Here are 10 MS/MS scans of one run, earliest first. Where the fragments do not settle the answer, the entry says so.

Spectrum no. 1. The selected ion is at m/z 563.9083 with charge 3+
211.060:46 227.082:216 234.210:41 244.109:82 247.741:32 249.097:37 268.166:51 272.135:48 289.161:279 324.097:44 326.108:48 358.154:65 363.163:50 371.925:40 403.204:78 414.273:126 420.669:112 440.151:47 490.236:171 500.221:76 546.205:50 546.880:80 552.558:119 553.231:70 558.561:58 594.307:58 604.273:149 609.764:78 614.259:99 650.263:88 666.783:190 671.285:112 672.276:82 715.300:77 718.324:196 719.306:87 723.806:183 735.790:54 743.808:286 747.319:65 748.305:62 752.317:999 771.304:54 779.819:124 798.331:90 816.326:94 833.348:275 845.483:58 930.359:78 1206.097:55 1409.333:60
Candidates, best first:
- WGNNNRDNN[Deamidated]NSNNR: weak, 45%
- WGNNNRDN[Deamidated]NNSNNR: weak, 45%
Source protein: Heterogeneous nuclear ribonucleoprotein U-like protein 1 (HNRNPUL1, Q9BUJ2)
Matched peaks, taking the likeliest candidate:
752.317 y13²⁺
743.808 y13-NH3²⁺
289.161 y2
833.348 y7
666.783 y11²⁺
723.806 y12²⁺
490.236 y4
604.273 y5
420.669 b7-NH3²⁺
816.326 y7-NH3
719.306 y6
244.109 b2
609.764 y10²⁺
403.204 y3
930.359 y8-H2O
500.221 internal NNRD
358.154 b3
363.163 b6-NH3²⁺
272.135 y2-NH3

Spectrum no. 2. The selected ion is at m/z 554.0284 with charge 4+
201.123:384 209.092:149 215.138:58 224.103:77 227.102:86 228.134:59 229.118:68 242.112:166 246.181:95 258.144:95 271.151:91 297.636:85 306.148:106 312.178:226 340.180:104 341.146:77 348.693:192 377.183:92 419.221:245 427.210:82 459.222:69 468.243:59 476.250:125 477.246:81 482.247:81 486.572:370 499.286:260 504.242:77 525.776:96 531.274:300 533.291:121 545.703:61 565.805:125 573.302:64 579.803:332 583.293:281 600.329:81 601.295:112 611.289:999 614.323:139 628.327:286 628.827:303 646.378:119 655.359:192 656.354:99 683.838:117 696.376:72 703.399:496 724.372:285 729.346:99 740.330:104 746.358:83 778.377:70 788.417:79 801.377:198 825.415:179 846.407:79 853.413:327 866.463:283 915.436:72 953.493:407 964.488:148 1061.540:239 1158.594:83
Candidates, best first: not identified

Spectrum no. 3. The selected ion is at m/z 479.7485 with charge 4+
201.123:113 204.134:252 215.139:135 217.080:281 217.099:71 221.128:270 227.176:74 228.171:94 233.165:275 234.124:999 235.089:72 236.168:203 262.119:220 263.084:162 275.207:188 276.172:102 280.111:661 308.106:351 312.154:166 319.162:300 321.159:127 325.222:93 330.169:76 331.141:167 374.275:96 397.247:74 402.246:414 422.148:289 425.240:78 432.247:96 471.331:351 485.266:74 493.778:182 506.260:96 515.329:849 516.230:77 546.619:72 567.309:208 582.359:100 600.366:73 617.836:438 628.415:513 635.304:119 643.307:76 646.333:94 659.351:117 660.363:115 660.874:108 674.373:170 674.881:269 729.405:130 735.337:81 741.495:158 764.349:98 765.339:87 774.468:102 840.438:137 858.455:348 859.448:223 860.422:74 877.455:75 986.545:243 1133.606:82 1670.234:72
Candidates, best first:
- [Carbamidomethyl]-GFC[Carbamidomethyl]FITFKEEEPVKK: moderate, 65%
Matched peaks:
234.124 a2
617.836 y10²⁺
471.331 y4
858.455 y7
422.148 b3
674.881 y11²⁺ 13C
986.545 y8
262.119 b2
567.309 y9²⁺
236.168 y4²⁺
275.207 y2
493.778 y8²⁺
674.373 y11²⁺
840.438 y7-H2O
729.405 y6
582.359 y5-H2O
506.260 internal TFKE
374.275 y3
325.222 internal PVK
765.339 b6-H2O
1133.606 y9
516.230 internal KEEE
485.266 y8-NH3²⁺
600.366 y5

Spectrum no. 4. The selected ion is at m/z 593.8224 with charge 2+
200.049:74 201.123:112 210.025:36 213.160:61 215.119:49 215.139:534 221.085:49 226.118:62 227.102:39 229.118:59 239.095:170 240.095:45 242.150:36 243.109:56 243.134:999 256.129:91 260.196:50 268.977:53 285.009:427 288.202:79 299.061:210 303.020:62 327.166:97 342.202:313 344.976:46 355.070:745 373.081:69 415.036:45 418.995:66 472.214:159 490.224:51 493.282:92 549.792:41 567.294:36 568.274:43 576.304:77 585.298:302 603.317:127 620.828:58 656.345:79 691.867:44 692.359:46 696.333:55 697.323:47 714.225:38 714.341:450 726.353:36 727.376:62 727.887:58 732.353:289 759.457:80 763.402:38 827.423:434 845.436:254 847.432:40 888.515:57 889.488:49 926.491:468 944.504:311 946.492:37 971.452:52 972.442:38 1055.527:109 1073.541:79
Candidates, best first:
- IEVLEE[Carbamidomethyl]ELR: weak, 40%
- IEVLEEE[Carbamidomethyl]LR: very weak, 35%
Matched peaks, taking the likeliest candidate:
243.134 b2
215.139 a2
926.491 y7-H2O
714.341 y5-H2O
827.423 y6-H2O
342.202 b3
944.504 y7
585.298 y4-H2O
732.353 y5
845.436 y6
201.123 internal EV-CO
1055.527 y8-H2O
288.202 y2
1073.541 y8
213.160 internal VL
229.118 internal EV

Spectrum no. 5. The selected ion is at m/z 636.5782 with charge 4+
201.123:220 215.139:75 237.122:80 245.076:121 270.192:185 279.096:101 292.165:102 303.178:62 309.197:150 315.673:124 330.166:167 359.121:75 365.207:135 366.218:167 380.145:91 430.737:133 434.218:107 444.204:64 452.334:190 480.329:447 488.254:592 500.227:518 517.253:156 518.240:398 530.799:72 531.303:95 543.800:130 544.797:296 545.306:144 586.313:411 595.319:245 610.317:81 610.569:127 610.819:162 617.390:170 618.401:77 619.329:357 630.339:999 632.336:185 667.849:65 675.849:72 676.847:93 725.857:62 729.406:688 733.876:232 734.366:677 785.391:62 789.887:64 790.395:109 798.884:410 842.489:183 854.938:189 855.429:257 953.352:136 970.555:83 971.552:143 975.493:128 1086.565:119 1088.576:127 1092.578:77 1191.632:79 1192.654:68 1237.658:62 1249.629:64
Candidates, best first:
- RIPIHNEDITYDELVLM[Carbamidomethyl]MQR: moderate, 70%
Matched peaks:
734.366 b12²⁺
488.254 b8²⁺
480.329 b4
586.313 b10-H2O²⁺
798.884 b13²⁺
544.797 b9²⁺
855.429 b14²⁺
595.319 b10²⁺
452.334 a4
270.192 b2
617.390 b5
330.166 internal DIT
366.218 b6²⁺
309.197 b5²⁺
430.737 b7²⁺
975.493 b8
1088.576 b9
245.076 internal ED
790.395 b19³⁺
434.218 y3
279.096 internal YD
676.847 b11²⁺
380.145 internal TYD
359.121 internal NED
215.139 internal IT
667.849 b11-H2O²⁺
789.887 b13-H2O²⁺
303.178 y2
725.857 b12-NH3²⁺

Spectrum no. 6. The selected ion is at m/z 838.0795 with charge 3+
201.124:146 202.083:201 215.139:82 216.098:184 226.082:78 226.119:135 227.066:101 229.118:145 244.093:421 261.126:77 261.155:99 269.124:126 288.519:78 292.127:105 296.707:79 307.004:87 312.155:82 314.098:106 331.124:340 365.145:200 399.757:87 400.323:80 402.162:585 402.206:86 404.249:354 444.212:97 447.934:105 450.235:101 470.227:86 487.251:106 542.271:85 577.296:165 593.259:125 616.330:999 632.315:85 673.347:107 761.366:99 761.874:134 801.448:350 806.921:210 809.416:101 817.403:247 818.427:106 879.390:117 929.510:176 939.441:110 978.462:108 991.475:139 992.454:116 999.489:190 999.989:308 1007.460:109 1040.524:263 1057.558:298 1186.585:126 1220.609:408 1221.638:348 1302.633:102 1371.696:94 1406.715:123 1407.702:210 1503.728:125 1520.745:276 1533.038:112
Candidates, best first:
- ASQDISNYLNWYQQK[Carbamidomethyl]PDGTVK: moderate, 70%
Matched peaks:
616.330 y6
402.162 b4
244.093 internal QD
1220.609 y10
404.249 y4
801.448 y7
331.124 internal SQD
999.989 y16²⁺ 13C
1057.558 y9
1520.745 y12
1040.524 y9-NH3
202.083 internal SN
365.145 internal SNY
999.489 y16²⁺
216.098 internal SQ
929.510 y8
201.124 internal IS
229.118 internal DI
269.124 b3-H2O
1503.728 y12-NH3
1406.715 y11
879.390 b8
992.454 b9
292.127 internal YQ
444.212 internal SQDI
470.227 internal PDGTV

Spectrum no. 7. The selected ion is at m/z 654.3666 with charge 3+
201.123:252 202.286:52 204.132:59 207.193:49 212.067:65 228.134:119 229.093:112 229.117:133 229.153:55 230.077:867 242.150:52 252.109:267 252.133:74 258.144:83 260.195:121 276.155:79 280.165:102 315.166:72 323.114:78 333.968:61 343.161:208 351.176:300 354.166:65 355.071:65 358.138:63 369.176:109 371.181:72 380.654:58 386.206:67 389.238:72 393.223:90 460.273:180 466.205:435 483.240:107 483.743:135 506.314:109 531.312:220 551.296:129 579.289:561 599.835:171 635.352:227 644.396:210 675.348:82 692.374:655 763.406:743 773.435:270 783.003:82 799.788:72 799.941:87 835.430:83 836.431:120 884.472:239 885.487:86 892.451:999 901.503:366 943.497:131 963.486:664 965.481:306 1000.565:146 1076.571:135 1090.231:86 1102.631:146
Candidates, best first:
- [Carbamidomethyl]-GHVDILAPTVQELAALEK: moderate, 65%
- GH[Carbamidomethyl]VDILAPTVQELAALEK: very weak, 10%
Matched peaks, taking the likeliest candidate:
763.406 b7
692.374 b6
579.289 b5
466.205 b4
901.503 y8
351.176 b3
773.435 y7
252.109 b2
201.123 internal TV
884.472 y8-NH3
635.352 y12²⁺
531.312 y5
644.396 y6
460.273 y4
599.835 y11²⁺
1000.565 y9
229.117 internal DI
943.497 b9-H2O
551.296 a5
228.134 internal VQ
258.144 y2-H2O
276.155 y2
389.238 y3

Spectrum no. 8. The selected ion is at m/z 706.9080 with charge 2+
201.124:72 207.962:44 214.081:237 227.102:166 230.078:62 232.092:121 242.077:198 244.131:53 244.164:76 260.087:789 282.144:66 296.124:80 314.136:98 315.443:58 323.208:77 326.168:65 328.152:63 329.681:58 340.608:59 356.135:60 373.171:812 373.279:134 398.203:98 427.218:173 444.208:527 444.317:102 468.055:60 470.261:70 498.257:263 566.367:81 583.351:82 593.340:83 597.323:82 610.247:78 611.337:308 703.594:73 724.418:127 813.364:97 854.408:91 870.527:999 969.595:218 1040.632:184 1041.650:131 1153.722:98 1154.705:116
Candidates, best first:
- [Carbamidomethyl]-SDLAVPSELALLK: moderate, 75%
Matched peaks:
870.527 y8
373.171 b3
260.087 b2
444.208 b4
611.337 internal PSELAL
498.257 internal PSELA
969.595 y9
242.077 b2-H2O
1040.632 y10
427.218 internal PSEL
373.279 y3
232.092 a2
444.317 y4
314.136 internal PSE
1153.722 y11
296.124 internal PSE-H2O

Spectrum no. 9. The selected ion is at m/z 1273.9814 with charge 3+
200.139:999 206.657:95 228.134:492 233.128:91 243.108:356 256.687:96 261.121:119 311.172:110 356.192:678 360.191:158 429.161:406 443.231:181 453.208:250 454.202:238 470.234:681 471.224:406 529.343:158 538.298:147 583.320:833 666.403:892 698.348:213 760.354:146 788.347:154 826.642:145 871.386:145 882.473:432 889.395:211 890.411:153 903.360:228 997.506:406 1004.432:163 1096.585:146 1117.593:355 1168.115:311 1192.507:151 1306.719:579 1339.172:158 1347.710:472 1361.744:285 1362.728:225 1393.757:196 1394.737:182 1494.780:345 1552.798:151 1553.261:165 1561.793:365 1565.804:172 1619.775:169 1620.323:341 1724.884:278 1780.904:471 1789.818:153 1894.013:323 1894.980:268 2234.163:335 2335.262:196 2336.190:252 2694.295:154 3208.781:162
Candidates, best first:
- [Carbamidomethyl]-GIQNIDPESDPYVTPGSVLGGTATSPIVDTDHQLLR: moderate, 70%
Matched peaks:
200.139 a2
666.403 y5
583.320 b5
470.234 b4
356.192 b3
1306.719 y11
228.134 b2
1347.710 y26²⁺
1780.904 y17
882.473 y7
997.506 y8
429.161 internal DPES
1561.793 y30²⁺
243.108 internal QN
1117.593 y22²⁺
1494.780 y13
2234.163 y22
1894.013 y18
1168.115 y23²⁺
453.208 b4-NH3
698.348 b6
1393.757 y12
2335.262 y23
1565.804 y14
1553.261 y30-NH3²⁺
529.343 y4
360.191 internal PYV
1339.172 y26-NH3²⁺
1552.798 y30-H2O²⁺
1096.585 y9
261.121 internal PY
233.128 internal PY-CO

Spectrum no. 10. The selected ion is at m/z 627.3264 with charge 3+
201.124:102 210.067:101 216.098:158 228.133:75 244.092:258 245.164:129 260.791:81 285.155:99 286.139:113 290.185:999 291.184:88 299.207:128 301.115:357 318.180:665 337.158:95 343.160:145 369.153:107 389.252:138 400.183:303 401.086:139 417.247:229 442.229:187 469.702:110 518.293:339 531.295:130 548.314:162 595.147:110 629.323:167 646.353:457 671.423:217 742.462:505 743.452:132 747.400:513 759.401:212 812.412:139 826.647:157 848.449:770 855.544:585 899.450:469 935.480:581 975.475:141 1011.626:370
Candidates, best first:
- [Carbamidomethyl]-LFVGGLDWSTTQETLR: moderate, 75%
Matched peaks:
290.185 a2
848.449 y7
318.180 b2
935.480 y8
747.400 y6
646.353 y5
518.293 y4
417.247 b3
759.401 b7
629.323 y5-NH3
343.160 internal GGLD
389.252 y3
531.295 b5
286.139 internal GLD
228.133 internal GGL

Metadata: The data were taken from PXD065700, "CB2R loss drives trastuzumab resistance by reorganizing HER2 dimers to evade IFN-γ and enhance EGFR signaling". In terms of species, the sample is from Homo sapiens. Recorded for this sample: strain: HEK293T; material: cells; genotype: wild type. Digest: trypsin. Which instrument and fragmentation? Q Exactive and HCD.